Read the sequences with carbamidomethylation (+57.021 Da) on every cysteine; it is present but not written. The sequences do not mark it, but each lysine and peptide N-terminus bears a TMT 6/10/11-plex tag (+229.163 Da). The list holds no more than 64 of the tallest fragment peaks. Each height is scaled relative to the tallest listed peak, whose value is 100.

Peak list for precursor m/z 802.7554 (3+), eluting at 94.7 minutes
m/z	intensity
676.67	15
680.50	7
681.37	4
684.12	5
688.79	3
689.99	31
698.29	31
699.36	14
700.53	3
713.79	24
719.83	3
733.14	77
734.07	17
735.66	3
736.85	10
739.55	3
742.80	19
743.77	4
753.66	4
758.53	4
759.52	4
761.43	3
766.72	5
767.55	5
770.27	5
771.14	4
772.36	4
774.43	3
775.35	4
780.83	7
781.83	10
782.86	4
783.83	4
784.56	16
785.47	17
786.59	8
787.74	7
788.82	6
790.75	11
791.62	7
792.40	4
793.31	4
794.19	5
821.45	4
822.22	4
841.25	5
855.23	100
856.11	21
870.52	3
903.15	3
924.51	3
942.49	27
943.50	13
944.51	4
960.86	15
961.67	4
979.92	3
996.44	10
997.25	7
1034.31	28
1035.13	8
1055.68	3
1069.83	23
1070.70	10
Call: IINISSVHEELPFPNFASY, 99%
Molecular formula: C110[13C]4H169N24[15N]O32; Cleavages seen: 7 of 18; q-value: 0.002; Protein: 3-oxoacyl-(Acyl-carrier protein) reductase (dhg2, Q8KPV3); Position in protein: 149-167; Measured neutral mass: 2405.244 Da; Stretches of unproven order: I1-E10, P14-N15, S18-Y19
Annotated peaks: 698.29 = y(6) | 942.49 = y(8) | 676.67 = b(10) 2+ | 733.14 = b(11) 2+ | 781.83 = b(12) 2+ | 855.23 = b(13) 2+ | 960.86 = b(15) 2+ | 1034.31 = b(16) 2+ | 1069.83 = b(17) 2+ | 699.36 = y(6) M+1 | 943.50 = y(8) M+1

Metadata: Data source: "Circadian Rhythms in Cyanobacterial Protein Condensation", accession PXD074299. Taxon: Synechococcus elongatus PCC 7942 = FACHB-805. Conditions of this sample: strain: PCC 7942; time: dawn; extract: insoluble pellet fraction. Enzymatic digestion was performed using trypsin. How were the spectra acquired? On Orbitrap Fusion Lumos, using CID. Fragment m/z values are accurate only to about 0.5.